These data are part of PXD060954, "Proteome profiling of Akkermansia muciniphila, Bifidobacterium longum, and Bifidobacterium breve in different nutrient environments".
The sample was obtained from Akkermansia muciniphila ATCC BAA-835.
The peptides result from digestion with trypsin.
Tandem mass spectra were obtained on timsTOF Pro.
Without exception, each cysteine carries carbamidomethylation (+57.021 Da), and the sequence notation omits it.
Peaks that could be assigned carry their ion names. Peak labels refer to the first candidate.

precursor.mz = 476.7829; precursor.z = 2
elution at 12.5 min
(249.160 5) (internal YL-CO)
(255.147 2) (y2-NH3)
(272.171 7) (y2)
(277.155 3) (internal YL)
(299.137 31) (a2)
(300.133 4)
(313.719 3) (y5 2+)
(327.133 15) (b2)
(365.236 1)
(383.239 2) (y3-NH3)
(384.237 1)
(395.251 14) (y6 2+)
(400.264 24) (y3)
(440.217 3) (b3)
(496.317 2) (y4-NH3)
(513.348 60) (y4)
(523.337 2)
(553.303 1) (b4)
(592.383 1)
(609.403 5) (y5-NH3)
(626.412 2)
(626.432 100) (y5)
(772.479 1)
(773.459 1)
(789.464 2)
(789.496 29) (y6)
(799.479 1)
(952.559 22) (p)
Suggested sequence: YYLIKPR
Certainty: almost certain, 99%
Modified residues: none
Precursor error: -3.1 ppm
Backbone bonds with an ion: 5 of 6
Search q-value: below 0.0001
From protein: Cell shape-determining protein MreB (mreB, B2UP08)
Order not fixed by the main ion series: P6-R7